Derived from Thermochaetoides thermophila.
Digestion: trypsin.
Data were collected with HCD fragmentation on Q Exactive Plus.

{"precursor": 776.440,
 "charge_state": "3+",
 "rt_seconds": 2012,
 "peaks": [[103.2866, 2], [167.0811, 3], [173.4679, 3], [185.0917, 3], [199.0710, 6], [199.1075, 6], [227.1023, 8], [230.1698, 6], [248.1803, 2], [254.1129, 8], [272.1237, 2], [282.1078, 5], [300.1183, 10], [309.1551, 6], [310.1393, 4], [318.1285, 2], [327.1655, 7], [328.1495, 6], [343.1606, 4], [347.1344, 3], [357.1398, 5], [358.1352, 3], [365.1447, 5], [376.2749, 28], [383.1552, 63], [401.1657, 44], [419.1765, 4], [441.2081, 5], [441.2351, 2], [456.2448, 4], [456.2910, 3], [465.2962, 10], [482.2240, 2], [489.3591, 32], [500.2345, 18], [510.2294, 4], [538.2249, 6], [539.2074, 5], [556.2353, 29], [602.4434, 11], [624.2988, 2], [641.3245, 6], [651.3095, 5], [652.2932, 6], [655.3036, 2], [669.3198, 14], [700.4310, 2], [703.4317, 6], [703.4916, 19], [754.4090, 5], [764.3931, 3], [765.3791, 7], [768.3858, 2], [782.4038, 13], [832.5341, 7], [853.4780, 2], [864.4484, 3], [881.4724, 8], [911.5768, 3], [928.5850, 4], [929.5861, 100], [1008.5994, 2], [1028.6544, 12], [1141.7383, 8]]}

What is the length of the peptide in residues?
Residue count: 19.

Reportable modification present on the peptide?
Yes, as follows: acetylation on the N-terminus and a TMT 6/10/11-plex tag on K19.

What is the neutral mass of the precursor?
The calculation (m/z − 1.00728) × 3 returns 2326.298 Da.

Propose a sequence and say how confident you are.
(+42.01)-SSTTVPTQNDILVPETLLK(+229.16), probability 0.90

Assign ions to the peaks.
199.0710 = b2-H2O | 199.1075 = internal-PT | 227.1023 = internal-PE | 230.1698 = cleaved tag | 300.1183 = b3-H2O | 309.1551 = internal-PTQ-H2O | 310.1393 = internal-PET-H2O | 318.1285 = b3 | 327.1655 = internal-PTQ | 328.1495 = internal-PET | 343.1606 = internal-NDI | 358.1352 = internal-QND | 376.2749 = y1 | 401.1657 = b4-H2O | 419.1765 = b4 | 441.2081 = internal-PTQN | 441.2351 = internal-PETL | 456.2448 = internal-NDIL | 456.2910 = y6-H2O^2+ | 465.2962 = y6^2+ | 489.3591 = y2 | 500.2345 = b5-H2O | 556.2353 = internal-PTQND | 602.4434 = y3 | 669.3198 = internal-PTQNDI | 703.4916 = y4 | 832.5341 = y5 | 911.5768 = y6-H2O | 929.5861 = y6 | 1028.6544 = y7 | 1141.7383 = y8

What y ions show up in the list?
y1, y2, y3, y4, y5, y6, y7 and y8.